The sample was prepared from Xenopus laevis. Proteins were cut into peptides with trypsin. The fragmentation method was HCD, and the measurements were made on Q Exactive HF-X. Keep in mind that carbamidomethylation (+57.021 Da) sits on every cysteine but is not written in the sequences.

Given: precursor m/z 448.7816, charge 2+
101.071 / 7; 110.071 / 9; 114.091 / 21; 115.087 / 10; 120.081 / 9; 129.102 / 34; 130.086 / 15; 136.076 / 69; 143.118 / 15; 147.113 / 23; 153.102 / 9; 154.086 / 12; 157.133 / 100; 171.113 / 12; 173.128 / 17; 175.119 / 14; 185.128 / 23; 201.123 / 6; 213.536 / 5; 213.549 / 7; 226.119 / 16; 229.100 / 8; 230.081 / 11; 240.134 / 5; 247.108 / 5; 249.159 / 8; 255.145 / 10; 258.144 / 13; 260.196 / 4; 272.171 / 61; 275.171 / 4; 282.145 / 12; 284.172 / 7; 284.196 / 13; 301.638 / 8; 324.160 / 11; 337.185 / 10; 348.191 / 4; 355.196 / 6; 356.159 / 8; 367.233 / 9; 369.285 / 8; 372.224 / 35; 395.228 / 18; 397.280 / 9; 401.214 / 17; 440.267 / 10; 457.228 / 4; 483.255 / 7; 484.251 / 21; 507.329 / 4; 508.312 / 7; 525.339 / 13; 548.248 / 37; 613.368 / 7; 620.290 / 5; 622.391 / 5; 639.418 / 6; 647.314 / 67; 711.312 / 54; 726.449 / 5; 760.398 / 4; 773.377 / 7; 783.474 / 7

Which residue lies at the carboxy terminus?
K (lysine).

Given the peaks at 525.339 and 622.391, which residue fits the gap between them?
Delta = 97.052; match: proline (P) (residue mass 97.053).

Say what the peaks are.
372.224 [y(3)], 129.102 [y(1)-H2O], 147.113 [y(1)], 395.228 [b(4)-NH3], 130.086 [y(1)-NH3], 143.118 [a(2)], 525.339 [b(5)], 284.196 [b(3)], 258.144 [y(2)-NH3], 171.113 [b(2)], 440.267 [precursor-NH3++], 153.102 [b(2)-H2O], 101.071 [immonium Q], 613.368 [y(5)], 508.312 [b(5)-NH3], 355.196 [y(3)-NH3], 726.449 [y(6)], 622.391 [b(6)], 275.171 [y(2)], 507.329 [b(5)-H2O]

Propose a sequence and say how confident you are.
GILQLPQK - 98%